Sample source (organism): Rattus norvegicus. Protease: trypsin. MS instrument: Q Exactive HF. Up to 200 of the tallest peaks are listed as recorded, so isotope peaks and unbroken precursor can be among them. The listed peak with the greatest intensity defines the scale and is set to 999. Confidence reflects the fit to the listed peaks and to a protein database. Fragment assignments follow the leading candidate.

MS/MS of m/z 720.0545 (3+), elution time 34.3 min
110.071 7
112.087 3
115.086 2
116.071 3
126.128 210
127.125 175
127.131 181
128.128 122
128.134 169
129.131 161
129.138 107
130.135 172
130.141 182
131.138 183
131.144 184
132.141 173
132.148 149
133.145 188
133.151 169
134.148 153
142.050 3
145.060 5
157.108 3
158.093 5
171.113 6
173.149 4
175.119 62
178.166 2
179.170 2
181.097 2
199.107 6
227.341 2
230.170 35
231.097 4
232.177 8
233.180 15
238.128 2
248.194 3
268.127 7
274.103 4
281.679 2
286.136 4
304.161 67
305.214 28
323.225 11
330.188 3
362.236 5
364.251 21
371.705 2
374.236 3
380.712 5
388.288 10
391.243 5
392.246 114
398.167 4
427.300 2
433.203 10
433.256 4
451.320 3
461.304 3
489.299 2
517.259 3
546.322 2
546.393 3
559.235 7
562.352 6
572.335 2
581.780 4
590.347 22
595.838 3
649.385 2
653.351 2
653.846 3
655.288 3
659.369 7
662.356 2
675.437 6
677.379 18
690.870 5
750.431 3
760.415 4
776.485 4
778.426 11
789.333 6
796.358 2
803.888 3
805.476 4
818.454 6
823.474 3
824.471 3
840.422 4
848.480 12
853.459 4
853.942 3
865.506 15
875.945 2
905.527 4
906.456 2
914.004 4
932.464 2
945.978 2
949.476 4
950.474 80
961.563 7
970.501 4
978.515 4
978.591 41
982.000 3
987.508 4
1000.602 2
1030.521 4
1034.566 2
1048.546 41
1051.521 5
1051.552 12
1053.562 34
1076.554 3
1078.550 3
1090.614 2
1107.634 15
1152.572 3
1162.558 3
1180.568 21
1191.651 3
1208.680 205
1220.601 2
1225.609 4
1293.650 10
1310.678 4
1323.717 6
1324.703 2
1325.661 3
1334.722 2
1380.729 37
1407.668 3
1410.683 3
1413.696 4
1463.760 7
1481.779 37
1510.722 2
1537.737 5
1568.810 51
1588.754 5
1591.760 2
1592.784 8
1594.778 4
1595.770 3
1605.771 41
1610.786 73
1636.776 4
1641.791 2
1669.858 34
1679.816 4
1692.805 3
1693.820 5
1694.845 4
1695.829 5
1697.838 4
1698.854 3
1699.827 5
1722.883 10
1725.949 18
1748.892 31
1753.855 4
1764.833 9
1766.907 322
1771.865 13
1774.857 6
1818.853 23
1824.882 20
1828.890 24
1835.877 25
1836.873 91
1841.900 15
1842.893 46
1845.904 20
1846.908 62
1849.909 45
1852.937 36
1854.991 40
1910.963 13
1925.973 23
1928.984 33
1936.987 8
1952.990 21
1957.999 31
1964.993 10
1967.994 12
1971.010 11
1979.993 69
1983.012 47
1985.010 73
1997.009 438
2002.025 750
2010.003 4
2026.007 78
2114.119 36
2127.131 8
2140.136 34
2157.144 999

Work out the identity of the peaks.
175.12 y1 +R
304.16 y2 +E
433.20 y3 +E
865.51 y4 +K[TMTpro]
433.26 y4++
978.59 y5 +L
1107.63 y6 +E
1208.68 y7 +T
1323.72 y8 +D
662.36 y8++
1380.73 y9 +G
690.87 y9++
1481.78 y10 +T
1568.81 y11 +S
1669.86 y12 +T
1766.91 y13 +P
392.25 b1 +[TMTpro]-S
489.30 b2 +P
590.35 b3 +T
677.38 b4 +S
778.43 b5 +T
950.47 b7 +GD
1051.52 b8 +T
1180.57 b9 +E
1293.65 b10 +L
1725.95 b11 +K[TMTpro]
1854.99 b12 +E
157.11 y1-H2O
158.09 y1-NH3
848.48 y4-NH3
961.56 y5-NH3
1090.61 y6-NH3
1191.65 y7-NH3
595.84 y7-H2O++
653.35 y8-H2O++
653.85 y8-NH3++
1463.76 y10-H2O
1748.89 y13-H2O
572.34 b3-H2O
659.37 b4-H2O
760.42 b5-H2O
932.46 b7-H2O
1162.56 b9-H2O
364.25 a1
461.30 a2
562.35 a3
649.39 a4
750.43 a5
1152.57 a9
274.10 int(TGD)
559.24 int(PTSTGD)
675.44 int(ELK[TMTpro])
776.49 int(TELK[TMTpro])
112.09 imm. R-NH3
305.21 tag ion
126.13 reporter
127.13 reporter
127.13 reporter
128.13 reporter
128.13 reporter
129.13 reporter
129.14 reporter
130.14 reporter
130.14 reporter
131.14 reporter
131.14 reporter
132.14 reporter
132.15 reporter
133.15 reporter
133.15 reporter
134.15 reporter

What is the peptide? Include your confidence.
- [TMTpro]-SPTSTGDTELK[TMTpro]EER	99%

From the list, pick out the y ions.
y1, y2, y3, y4, y5, y6, y7, y8, y9, y10, y11, y12 and y13.

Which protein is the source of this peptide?
MAP/microtubule affinity-regulating kinase 4 (Mark4, D4A6T9), residues 438 to 451.

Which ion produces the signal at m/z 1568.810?
For m/z 1568.810, the assignment is y11: the last 11 residues (STGDTELKEER), charge 1+.